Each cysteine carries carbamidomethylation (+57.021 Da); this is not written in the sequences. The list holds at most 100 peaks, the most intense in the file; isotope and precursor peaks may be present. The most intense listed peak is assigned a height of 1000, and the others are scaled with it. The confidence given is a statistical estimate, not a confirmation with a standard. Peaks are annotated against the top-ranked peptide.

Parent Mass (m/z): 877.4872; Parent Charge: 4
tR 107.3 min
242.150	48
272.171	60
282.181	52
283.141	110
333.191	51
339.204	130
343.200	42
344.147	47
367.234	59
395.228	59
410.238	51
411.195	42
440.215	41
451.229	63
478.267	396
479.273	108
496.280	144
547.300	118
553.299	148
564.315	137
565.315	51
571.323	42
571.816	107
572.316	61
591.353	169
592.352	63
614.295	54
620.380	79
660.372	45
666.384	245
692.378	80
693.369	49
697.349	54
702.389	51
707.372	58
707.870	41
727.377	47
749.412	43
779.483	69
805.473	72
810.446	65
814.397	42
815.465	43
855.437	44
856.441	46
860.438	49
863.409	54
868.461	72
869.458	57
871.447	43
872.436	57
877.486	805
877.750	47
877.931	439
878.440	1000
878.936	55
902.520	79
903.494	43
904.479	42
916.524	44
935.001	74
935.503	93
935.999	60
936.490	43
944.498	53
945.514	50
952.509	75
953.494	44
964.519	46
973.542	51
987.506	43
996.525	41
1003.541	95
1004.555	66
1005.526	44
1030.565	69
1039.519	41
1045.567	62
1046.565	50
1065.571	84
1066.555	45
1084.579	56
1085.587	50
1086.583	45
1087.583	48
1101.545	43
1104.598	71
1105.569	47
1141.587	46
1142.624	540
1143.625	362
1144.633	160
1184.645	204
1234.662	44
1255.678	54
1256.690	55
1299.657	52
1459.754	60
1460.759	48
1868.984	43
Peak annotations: 282.181 internal PAL; 283.141 internal QPG; 333.191 y2; 339.204 internal IQP; 343.200 internal TIQ; 367.234 a4; 395.228 b4; 410.238 internal QPAL; 411.195 internal QPGQ; 451.229 internal PGQPA; 478.267 b5-H2O; 479.273 b5-H2O isotope; 496.280 b5; 564.315 internal PGQPAL; 565.315 internal PGQPAL isotope; 571.816 y9 2+; 572.316 y9 2+ isotope; 591.353 b6-H2O; 592.352 b6-H2O isotope; 614.295 internal PLAQGM[+15.9949]; 620.380 internal PALPLQ; 693.369 y11-NH3 2+; 697.349 internal PTELQQ; 702.389 y5; 815.465 y6; 877.486 precursor 4+; 935.001 y16 2+; 935.503 y16 2+ isotope; 935.999 y16 2+ 2nd isotope; 1045.567 y8; 1046.565 y8 isotope; 1142.624 y9; 1143.625 y9 isotope; 1144.633 y9 2nd isotope; 1459.754 y12; 1460.759 y12 isotope; 1868.984 y16
Best candidate: [-17.0265]-QGLLTIQPGQPALPLQPLAQGM[+15.9949]IPTELQQLWK
Assignment confidence: probable, 90%
Modified residues: cyclisation to pyroglutamate on the N-terminus and oxidation on M22 | Elemental formula: C161H260N40O45S | Calculated monoisotopic mass: 3505.9007 Da | Error: +5.4 ppm | Explained intensity: 47% | Protein: Forkhead box protein P1 (FOXP1, Q9H334) | Protein positions: 202-233 | Organism: Homo sapiens

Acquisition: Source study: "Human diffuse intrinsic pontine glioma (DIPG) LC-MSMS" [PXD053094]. The biological source of the sample is Homo sapiens. Sample conditions: material: anti-Flag immunoprecipitate from whole-cell lysate; extract: Flag affinity pull-down, SDS-PAGE gel bands. Protein digestion was performed with trypsin. Peptides were fragmented with HCD and the spectra were recorded on Q Exactive HF.